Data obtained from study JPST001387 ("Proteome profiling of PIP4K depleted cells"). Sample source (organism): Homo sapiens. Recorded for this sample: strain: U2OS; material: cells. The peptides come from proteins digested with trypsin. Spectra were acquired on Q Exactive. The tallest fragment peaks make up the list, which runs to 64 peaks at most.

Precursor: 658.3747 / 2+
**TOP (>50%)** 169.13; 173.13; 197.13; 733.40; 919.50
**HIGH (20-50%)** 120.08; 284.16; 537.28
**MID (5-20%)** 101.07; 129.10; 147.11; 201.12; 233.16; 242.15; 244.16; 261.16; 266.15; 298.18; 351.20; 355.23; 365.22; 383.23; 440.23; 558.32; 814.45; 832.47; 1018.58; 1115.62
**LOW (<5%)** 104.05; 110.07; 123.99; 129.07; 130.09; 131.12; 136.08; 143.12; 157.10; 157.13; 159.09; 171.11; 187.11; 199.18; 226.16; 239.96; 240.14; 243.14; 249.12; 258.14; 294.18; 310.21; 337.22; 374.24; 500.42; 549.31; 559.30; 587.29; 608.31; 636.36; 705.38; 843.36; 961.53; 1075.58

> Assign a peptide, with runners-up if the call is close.
SLPVSVPVWGFK
Certainty: 99%

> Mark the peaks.
169.13 int PV-CO
733.40 y6
919.50 y8
173.13 a2
197.13 int PV
120.08 F immonium
284.16 int PVS
537.28 y4
1018.58 y9
266.15 int PVS-H2O
201.12 b2
558.32 y10^2+
129.10 y1-H2O
351.20 y3
1115.62 y10
147.11 y1
832.47 y7
440.23 int PVWG
383.23 int PVSV
298.18 b3
587.29 int PVWGF
130.09 y1-NH3
294.18 y2
549.31 y10-H2O^2+
159.09 W immonium
187.11 int VS
310.21 int LPV